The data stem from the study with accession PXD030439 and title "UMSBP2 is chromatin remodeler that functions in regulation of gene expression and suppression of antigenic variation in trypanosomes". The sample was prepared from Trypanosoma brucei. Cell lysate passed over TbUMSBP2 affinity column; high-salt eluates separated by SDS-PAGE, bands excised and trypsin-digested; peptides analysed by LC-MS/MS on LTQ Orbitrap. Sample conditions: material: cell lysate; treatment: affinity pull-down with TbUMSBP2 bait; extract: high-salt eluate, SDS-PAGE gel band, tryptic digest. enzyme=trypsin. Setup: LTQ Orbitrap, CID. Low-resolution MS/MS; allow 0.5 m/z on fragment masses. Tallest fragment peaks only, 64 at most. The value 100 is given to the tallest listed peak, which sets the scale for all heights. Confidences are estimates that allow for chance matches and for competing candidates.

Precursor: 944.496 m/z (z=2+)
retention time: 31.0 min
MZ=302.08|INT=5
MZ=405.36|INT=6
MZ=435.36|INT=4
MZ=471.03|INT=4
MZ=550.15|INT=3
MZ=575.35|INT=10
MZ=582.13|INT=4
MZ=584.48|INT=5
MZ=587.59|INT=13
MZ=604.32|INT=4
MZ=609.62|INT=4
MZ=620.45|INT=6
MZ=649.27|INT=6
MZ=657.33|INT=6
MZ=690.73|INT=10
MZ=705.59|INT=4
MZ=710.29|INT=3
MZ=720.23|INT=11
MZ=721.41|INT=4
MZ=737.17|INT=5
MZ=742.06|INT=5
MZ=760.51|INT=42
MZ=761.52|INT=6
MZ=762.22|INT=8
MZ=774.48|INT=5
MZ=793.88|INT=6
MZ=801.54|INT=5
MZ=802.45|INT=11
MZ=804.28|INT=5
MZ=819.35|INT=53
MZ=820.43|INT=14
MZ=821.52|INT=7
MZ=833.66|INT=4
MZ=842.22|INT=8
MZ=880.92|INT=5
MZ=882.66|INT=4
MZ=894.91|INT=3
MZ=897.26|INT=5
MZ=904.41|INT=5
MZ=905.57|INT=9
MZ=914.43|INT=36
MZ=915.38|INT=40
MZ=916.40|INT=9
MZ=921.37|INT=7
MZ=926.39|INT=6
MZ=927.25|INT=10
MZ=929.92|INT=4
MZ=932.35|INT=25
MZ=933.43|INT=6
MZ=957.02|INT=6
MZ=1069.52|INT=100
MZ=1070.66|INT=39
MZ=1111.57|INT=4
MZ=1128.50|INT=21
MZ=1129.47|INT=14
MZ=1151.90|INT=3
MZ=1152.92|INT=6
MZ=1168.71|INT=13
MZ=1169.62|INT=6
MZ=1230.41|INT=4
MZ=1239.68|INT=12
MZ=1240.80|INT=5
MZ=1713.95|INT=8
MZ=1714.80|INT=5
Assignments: {"y5": 575.35, "y7": 760.51, "y10": 1069.52, "y11": 1168.71, "y12": 1239.68, "y12++": 620.45, "y17++": 894.91, "b6": 649.27, "b7": 720.23, "b8": 819.35, "b9": 932.35, "b11": 1128.50, "b17": 1713.95, "y8-NH3": 842.22, "b8-H2O": 801.54, "b8-NH3": 802.45, "b9-H2O": 914.43, "b9-NH3": 915.38, "b11-NH3": 1111.57, "a9": 904.41, "b7 isotope": 721.41, "y7 isotope": 761.52, "b8 isotope": 820.43, "b9-NH3 isotope": 916.40, "b9 isotope": 933.43, "y10 isotope": 1070.66, "b11 isotope": 1129.47, "y11 isotope": 1169.62, "y12 isotope": 1240.80, "b17 isotope": 1714.80}
Interpretation: VFC(cam)GGQAVLPVGQSDVVR
Match confidence: 99%
Formula: C82H134N24O25S
Monoisotopic mass: 1886.9673 Da
Bond coverage: 8 of 17
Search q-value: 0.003